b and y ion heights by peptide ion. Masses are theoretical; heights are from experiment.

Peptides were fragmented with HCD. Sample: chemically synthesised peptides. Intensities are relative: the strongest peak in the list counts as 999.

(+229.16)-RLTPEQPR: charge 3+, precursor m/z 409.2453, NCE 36
626.326 [999] [y5+]
175.119 [609] [y1+]
413.753 [559] [b5++]
529.273 [559] [y4+]
272.172 [410] [y2+]
400.230 [410] [y3+]
193.639 [320] [b1++]
313.666 [230] [y5++]
477.782 [220] [b6++]
300.705 [180] [b3++]
826.498 [150] [b5+]
840.457 [150] [y7+]
727.373 [130] [y6+]
600.403 [90] [b3+]

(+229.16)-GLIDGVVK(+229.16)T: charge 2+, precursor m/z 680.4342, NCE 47
628.387 [999] [b4+]
685.408 [859] [b5+]
400.276 [779] [b2+]
287.192 [769] [b1+]
784.477 [400] [b6+]
477.323 [310] [y2+]
513.360 [300] [b3+]
732.482 [220] [y5+]
576.392 [190] [y3+]
883.545 [110] [b7+]
847.509 [80] [y6+]
675.460 [20] [y4+]
960.593 [10] [y7+]

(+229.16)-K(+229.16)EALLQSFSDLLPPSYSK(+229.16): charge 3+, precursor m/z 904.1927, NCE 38
789.451 [999] [b10++]
907.509 [589] [y6+]
454.258 [400] [y6++]
810.456 [230] [y5+]
571.371 [200] [b6++]
614.887 [170] [b7++]
845.993 [130] [b11++]
713.403 [120] [y4+]
405.732 [110] [y5++]
507.342 [100] [b5++]
450.800 [90] [b4++]
463.308 [90] [y2+]
376.276 [80] [y1+]
626.371 [80] [y3+]
688.421 [70] [b8++]
900.592 [60] [b4+]
731.937 [50] [b9++]
394.258 [40] [b3++]
1013.676 [40] [b5+]
587.428 [30] [b1+]
716.471 [30] [b2+]
787.508 [30] [b3+]
1020.593 [30] [y7+]
1141.734 [30] [b6+]
1577.894 [30] [b10+]
358.739 [20] [b2++]
902.535 [20] [b12++]
1228.767 [10] [b7+]

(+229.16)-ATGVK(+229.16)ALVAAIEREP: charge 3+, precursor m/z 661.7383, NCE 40
670.937 [999] [b10++]
635.418 [874] [b9++]
550.366 [856] [b7++]
599.900 [767] [b8++]
493.824 [642] [b6++]
792.000 [446] [b12++]
458.305 [392] [b5++]
785.415 [392] [y7+]
401.214 [375] [y3+]
301.207 [321] [b1+]
842.004 [303] [y14++]
884.484 [285] [y8+]
116.071 [214] [y1+]
727.479 [214] [b11++]
791.480 [196] [y13++]
1068.605 [196] [y10+]
558.345 [178] [b4+]
997.568 [178] [y9+]
713.435 [161] [y11++]
459.276 [143] [b3+]
714.378 [143] [y6+]
402.255 [125] [b2+]
530.257 [89] [y4+]
643.341 [71] [y5+]
1425.863 [71] [y11+]
762.969 [54] [y12++]

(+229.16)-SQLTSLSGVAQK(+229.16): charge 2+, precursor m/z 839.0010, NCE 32
376.276 [999] [y1+]
818.493 [879] [y6+]
575.371 [809] [y3+]
558.345 [699] [b3+]
445.261 [689] [b2+]
1119.657 [599] [y9+]
659.393 [549] [b4+]
731.461 [529] [y5+]
1018.609 [519] [y8+]
746.425 [509] [b5+]
1102.631 [509] [b9+]
504.334 [500] [y2+]
859.509 [470] [b6+]
317.202 [390] [b1+]
946.541 [330] [b7+]
1003.562 [320] [b8+]
1173.668 [310] [b10+]
931.577 [290] [y7+]
1232.741 [270] [y10+]
1301.726 [240] [b11+]
1360.800 [160] [y11+]
674.440 [140] [y4+]

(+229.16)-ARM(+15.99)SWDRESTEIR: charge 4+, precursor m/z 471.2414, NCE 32
288.203 [999] [y2+]
445.738 [406] [y7++]
532.254 [406] [b11+++]
596.291 [406] [y9++]
175.119 [312] [y1+]
503.252 [219] [y8++]
639.807 [219] [y10++]
229.158 [187] [b2++]
417.246 [156] [y3+]
496.745 [156] [b6++]
518.293 [156] [y4+]
605.325 [156] [y5+]
734.368 [94] [y6+]
301.207 [62] [b1+]
569.949 [62] [b12+++]
383.533 [31] [b7+++]
489.240 [31] [b10+++]

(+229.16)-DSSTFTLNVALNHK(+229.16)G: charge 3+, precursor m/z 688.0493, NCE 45
620.309 [999] [b4+]
433.297 [799] [y2+]
767.377 [699] [b5+]
868.425 [609] [b6+]
570.356 [380] [y3+]
519.261 [370] [b3+]
345.197 [290] [b1+]
684.399 [260] [y4+]
1095.552 [190] [b8+]
432.229 [180] [b2+]
285.682 [140] [y3++]
981.509 [140] [b7+]
797.483 [110] [y5+]
342.703 [40] [y4++]

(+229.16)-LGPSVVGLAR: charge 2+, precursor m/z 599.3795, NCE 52
175.119 [999] [y1+]
584.361 [739] [b4+]
343.254 [490] [b1+]
400.276 [430] [b2+]
683.429 [430] [b5+]
246.156 [140] [y2+]
782.497 [120] [b6+]
416.262 [110] [y4+]
515.330 [100] [y5+]
839.519 [100] [b7+]
855.505 [90] [y9+]
359.240 [50] [y3+]
497.328 [50] [b3+]
614.398 [50] [y6+]
798.483 [50] [y8+]
701.430 [40] [y7+]